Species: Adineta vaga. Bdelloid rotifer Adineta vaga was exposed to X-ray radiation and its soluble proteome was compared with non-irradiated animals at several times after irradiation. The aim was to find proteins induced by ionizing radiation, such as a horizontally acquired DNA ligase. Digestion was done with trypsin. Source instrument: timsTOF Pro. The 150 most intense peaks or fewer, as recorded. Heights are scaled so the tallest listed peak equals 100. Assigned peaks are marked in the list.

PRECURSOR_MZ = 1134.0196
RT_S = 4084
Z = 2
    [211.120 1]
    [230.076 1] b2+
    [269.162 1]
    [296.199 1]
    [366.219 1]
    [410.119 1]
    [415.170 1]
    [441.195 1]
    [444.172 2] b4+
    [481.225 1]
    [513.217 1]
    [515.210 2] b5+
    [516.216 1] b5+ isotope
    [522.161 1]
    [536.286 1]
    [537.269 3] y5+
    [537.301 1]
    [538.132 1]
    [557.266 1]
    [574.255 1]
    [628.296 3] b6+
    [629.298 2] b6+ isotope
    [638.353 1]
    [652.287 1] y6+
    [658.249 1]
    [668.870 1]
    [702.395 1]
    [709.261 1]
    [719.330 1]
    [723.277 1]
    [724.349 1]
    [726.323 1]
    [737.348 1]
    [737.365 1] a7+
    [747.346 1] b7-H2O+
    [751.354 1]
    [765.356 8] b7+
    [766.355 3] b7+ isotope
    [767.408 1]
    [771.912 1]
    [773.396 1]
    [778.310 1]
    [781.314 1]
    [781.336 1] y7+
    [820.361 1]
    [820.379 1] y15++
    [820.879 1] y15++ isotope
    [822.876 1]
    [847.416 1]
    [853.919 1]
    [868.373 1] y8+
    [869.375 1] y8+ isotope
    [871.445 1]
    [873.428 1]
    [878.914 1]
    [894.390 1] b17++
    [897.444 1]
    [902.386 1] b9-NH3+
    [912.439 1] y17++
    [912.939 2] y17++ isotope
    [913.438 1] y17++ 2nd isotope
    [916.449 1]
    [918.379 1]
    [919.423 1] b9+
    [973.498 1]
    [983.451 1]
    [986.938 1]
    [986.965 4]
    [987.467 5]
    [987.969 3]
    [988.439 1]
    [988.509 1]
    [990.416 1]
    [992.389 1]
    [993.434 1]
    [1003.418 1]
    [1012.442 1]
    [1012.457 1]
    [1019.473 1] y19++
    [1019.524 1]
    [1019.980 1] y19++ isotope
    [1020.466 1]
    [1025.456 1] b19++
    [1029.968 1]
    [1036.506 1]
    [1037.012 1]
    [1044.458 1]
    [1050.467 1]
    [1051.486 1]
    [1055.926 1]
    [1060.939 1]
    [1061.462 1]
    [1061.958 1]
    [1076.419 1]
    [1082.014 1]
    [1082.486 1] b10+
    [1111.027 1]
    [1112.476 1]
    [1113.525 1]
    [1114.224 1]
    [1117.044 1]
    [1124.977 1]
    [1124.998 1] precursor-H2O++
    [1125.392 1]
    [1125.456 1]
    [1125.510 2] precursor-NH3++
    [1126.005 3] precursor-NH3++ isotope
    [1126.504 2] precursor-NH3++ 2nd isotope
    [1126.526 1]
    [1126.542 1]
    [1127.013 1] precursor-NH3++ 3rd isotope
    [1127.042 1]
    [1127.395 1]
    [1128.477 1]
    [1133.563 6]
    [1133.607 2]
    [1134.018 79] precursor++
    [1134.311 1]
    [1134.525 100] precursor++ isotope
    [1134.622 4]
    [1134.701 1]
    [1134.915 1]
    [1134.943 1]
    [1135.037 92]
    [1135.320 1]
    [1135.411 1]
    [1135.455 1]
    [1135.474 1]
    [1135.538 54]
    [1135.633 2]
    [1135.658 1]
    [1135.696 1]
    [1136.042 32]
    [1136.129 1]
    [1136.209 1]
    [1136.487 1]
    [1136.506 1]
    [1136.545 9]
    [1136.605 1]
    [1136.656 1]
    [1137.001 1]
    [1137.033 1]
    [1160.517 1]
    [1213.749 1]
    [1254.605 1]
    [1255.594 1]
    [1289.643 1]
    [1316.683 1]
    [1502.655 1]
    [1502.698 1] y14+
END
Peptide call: NDVDAIHPGYGFLSEN(deam)GDFAK
Estimated confidence: 0.98
Precursor error: +3.0 ppm